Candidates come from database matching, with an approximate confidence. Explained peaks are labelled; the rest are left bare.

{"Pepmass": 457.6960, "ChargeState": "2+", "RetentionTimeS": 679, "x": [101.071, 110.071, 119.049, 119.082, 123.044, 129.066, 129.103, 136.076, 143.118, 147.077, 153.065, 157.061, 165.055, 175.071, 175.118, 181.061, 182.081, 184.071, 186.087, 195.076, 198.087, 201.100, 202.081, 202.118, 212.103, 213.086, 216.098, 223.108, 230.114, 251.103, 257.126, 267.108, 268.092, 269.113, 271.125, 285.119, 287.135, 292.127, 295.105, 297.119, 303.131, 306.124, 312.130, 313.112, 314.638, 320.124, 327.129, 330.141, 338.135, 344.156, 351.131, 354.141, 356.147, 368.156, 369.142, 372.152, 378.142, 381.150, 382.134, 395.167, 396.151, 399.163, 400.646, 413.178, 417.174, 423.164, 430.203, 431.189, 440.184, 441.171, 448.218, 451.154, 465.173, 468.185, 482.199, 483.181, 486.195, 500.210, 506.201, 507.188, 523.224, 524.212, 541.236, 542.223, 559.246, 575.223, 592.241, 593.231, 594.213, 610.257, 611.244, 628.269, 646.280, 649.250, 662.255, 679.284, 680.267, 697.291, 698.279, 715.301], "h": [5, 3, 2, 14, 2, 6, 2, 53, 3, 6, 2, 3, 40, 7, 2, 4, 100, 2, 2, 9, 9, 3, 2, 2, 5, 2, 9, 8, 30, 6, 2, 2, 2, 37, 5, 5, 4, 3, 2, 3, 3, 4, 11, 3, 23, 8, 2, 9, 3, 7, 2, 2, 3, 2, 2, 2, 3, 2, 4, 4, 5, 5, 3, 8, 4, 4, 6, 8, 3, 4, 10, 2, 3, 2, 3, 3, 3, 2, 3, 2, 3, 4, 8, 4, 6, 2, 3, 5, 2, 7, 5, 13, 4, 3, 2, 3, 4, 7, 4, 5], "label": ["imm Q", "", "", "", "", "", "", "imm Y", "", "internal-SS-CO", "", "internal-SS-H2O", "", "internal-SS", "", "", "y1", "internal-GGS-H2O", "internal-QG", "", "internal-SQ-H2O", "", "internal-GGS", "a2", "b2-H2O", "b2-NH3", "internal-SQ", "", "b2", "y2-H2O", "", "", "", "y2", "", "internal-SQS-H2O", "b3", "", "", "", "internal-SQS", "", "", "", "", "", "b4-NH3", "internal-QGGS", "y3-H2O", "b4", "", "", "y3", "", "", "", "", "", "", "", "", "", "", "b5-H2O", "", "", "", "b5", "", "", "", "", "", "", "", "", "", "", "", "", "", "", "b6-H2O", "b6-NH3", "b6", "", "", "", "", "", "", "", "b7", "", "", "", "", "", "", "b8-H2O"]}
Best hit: TQGGSQSSY
Match confidence: 0.99
Modified residues: none; Formula: C36H55N11O17; Monoisotopic mass: 913.3777 Da; Share of listed intensity explained: 52%; Source protein: Semenogelin-2 (SEMG2, Q02383); Location: 186-194; Taxon: Homo sapiens; Observed mass: 913.377 Da; Specificity: one end was not made by the enzyme

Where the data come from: The sample under study is from Homo sapiens. Conditions of this sample: material: sperm; extract: acid-extracted protamines, gel bands of protamine 1 and 2. The digestion used trypsin. Acquisition was done on Orbitrap Fusion Lumos.